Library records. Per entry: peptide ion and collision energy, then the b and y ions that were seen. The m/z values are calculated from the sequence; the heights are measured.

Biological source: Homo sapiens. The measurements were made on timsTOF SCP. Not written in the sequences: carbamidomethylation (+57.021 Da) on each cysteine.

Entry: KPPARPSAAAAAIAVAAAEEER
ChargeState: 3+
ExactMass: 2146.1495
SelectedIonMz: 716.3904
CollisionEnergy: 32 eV
peak_mz: [304.162,388.183,433.204,438.756,473.235,474.275,509.793,529.777,545.312,550.346,562.247,565.296,601.854,633.284,637.372,686.907,704.321,722.425,757.944,775.358,793.462,874.427,945.464,947.542,961.508,1010.035,1202.700]
abundance: [306,490,431,380,339,391,512,394,774,240,243,358,332,317,383,387,604,431,383,999,291,332,439,269,380,535,324]
label: ["y2+","y7++","y3+","b9++","y9++","b10++","b11++","y10++","b12++","b5+","y4+","y11++","b13++","y5+","b14++","b15++","y6+","b16++","b17++","y7+","b18++","y8+","y9+","b10+","y20++","y21++","b13+"]

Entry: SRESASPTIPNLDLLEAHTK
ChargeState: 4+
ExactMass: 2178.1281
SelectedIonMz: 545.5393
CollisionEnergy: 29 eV
peak_mz: [309.646,456.257,585.299,618.284,625.841,627.328,698.383,811.467,816.385,1039.578,1594.844]
abundance: [762,579,355,999,597,538,591,656,225,497,53]
label: ["b6++","y4+","y5+","b6+","y11++","b12++","y6+","y7+","b8+","y9+","b15+"]

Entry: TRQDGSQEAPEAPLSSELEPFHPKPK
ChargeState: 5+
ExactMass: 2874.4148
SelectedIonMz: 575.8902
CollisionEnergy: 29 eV
peak_mz: [244.166,372.261,377.224,386.215,387.180,425.750,451.702,469.313,487.220,490.272,501.242,546.814,558.263,600.268,606.372,611.335,635.787,645.295,654.851,698.367,753.441,754.909,773.354,803.435,850.493,902.396,973.433,979.536,1221.663,1308.695]
abundance: [347,219,335,136,297,390,312,430,257,237,118,303,211,670,113,176,387,292,199,318,127,370,188,274,999,107,306,130,87,153]
label: ["y2+","y3+","y6++","b3+","b7++","y7++","b8++","y4+","b9++","y8++","b4+","y9++","b5+","b11++","y5+","y10++","b12++","b6+","y11++","y12++","y6+","y13++","b7+","y14++","y7+","b8+","b9+","y8+","y10+","y11+"]

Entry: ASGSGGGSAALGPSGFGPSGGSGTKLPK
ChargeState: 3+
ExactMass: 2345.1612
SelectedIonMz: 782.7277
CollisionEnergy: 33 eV
peak_mz: [244.166,303.130,360.151,417.173,474.194,514.790,543.301,561.226,616.835,632.263,703.301,737.388,765.899,816.385,822.441,844.489,857.960,873.406,893.478,965.505,970.459,994.016,1022.527,1028.573,1085.595,1094.553,1100.535,1318.602]
abundance: [999,601,763,414,690,918,788,447,869,390,487,853,772,625,845,934,536,617,585,495,975,292,796,333,300,779,292,195]
label: ["y2+","b4+","b5+","b6+","b7+","y11++","y12++","b8+","y13++","b9+","b10+","y16++","y17++","b11+","y18++","y9+","y19++","b12+","y20++","y22++","b13+","y23++","y24++","y11+","y12+","y26++","b27++","b17+"]

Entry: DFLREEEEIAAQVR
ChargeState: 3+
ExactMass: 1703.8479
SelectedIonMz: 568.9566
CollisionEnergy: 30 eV
peak_mz: [402.246,460.211,473.283,524.733,544.320,657.404,721.884,790.373,919.416,1048.458]
abundance: [542,666,805,999,511,380,867,70,573,364]
label: ["y3+","b7++","y4+","b8++","y5+","y6+","y12++","b6+","b7+","b8+"]

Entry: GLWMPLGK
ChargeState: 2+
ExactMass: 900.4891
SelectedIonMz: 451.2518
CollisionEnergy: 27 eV
peak_mz: [317.218,357.192,414.271,545.312,731.391,755.391]
abundance: [999,480,815,651,322,381]
label: ["y3+","b3+","y4+","y5+","y6+","b7+"]

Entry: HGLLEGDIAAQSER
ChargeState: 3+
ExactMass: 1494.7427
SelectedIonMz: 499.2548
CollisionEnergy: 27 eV
peak_mz: [308.172,331.167,387.709,418.219,661.323,661.326,722.347,774.410,835.431]
abundance: [664,999,500,371,275,412,362,298,339]
label: ["b3+","y6++","y7++","b8++","b13++","y6+","b7+","y7+","b8+"]

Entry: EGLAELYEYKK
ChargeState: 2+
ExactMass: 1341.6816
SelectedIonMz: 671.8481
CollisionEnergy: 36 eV
peak_mz: [275.208,300.155,371.193,438.271,500.235,567.314,730.377,843.461,972.504,1043.541]
abundance: [546,597,446,525,690,999,467,338,489,374]
label: ["y2+","b3+","b4+","y3+","b5+","y4+","y5+","y6+","y7+","y8+"]

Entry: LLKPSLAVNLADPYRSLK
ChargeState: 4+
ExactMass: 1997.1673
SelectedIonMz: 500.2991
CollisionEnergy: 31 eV
peak_mz: [382.227,503.330,652.439,723.476,763.446,878.473,949.510]
abundance: [409,303,333,999,598,212,689]
label: ["y6++","y4+","b6+","b7+","y6+","y7+","y8+"]

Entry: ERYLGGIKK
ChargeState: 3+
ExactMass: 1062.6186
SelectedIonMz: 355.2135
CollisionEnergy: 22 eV
peak_mz: [286.151,445.313,449.214,502.335,562.298,615.419,676.341]
abundance: [870,222,999,842,786,278,490]
label: ["b2+","y4+","b3+","y5+","b4+","y6+","b6+"]

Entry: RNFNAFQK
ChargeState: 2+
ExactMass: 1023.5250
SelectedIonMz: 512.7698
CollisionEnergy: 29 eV
peak_mz: [418.220,422.240,532.263,603.300,750.368]
abundance: [847,836,999,434,923]
label: ["b3+","y3+","b4+","b5+","b6+"]

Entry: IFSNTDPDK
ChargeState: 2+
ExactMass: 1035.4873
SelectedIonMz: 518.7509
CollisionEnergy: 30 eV
peak_mz: [348.192,359.193,474.219,575.267,678.309,689.310,776.342,923.411]
abundance: [512,340,285,207,379,202,999,399]
label: ["b3+","y3+","y4+","y5+","b6+","y6+","y7+","y8+"]